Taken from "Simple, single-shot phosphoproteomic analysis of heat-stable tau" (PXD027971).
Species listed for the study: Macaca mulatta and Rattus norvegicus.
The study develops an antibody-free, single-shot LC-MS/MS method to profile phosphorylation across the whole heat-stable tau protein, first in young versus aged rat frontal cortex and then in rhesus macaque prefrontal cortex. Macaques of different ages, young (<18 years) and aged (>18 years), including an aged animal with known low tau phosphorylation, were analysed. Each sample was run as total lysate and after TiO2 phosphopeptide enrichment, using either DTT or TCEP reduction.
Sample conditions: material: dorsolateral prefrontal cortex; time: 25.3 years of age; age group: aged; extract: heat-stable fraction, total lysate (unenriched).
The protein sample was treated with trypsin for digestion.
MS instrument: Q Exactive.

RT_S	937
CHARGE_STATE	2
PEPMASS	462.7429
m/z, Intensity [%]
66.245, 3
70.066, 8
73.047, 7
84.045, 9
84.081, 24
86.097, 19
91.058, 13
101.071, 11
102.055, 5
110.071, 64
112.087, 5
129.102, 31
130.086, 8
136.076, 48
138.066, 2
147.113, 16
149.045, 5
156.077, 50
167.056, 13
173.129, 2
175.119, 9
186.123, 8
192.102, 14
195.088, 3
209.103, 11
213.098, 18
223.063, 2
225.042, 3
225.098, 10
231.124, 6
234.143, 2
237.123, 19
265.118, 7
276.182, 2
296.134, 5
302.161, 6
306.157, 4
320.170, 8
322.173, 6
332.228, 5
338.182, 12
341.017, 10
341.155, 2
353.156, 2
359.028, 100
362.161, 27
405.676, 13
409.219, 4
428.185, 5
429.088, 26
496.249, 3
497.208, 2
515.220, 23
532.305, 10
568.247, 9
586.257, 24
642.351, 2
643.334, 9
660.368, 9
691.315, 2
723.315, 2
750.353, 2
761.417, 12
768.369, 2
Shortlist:
1. YTQAEGKK (0.99)
Elemental formula: C40H65N11O14; Calculated monoisotopic mass: 923.4712 Da; Order taken from the database: A4-E5, G6-K7
Identified fragments: imm E-H2O at 84.045; imm K-NH3 at 84.081; imm Q at 101.071; imm E at 102.055; y1-H2O at 129.102; y1-NH3 at 130.086; imm Y at 136.076; y1 at 147.113; a2 at 237.123; b2 at 265.118; y6-NH3++ at 322.173; y3 at 332.228; y5 at 532.305; y6-H2O at 642.351; y6-NH3 at 643.334; y6 at 660.368; y7 at 761.417
Likely co-fragmented peptide: LSHASSGAGH, charge 2, m/z 462.22; its peaks: y1 at 156.077; y2 at 213.098; b3 at 338.182; y4 at 341.155; b4 at 409.219; y5 at 428.185; b5 at 496.249; y6 at 515.220; y7 at 586.257; y8 at 723.315